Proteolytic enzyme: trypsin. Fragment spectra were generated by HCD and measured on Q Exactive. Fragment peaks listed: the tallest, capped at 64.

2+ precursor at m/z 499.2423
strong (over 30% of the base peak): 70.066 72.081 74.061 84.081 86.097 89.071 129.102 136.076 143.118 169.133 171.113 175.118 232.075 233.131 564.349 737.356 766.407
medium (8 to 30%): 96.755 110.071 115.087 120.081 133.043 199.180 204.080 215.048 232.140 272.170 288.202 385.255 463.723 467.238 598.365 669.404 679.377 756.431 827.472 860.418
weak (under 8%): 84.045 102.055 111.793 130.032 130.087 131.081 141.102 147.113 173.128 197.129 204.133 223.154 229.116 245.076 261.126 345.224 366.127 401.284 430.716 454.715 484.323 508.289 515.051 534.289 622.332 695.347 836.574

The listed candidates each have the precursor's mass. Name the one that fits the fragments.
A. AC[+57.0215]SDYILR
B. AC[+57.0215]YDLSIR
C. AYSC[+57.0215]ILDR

(A)

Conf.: firm
Peak annotations:
| m/z | ion |
|---|---|
| 86.10 | immonium L/I |
| 766.41 | y6 |
| 564.35 | y4 |
| 136.08 | immonium Y |
| 175.12 | y1 |
| 232.08 | b2 |
| 204.08 | a2 |
| 133.04 | immonium C(cam) |
| 288.20 | y2 |
| 679.38 | y5 |
| 463.72 | y7(2+) |
| 401.28 | y3 |
| 366.13 | int SDY |
| 454.72 | y7-H2O(2+) |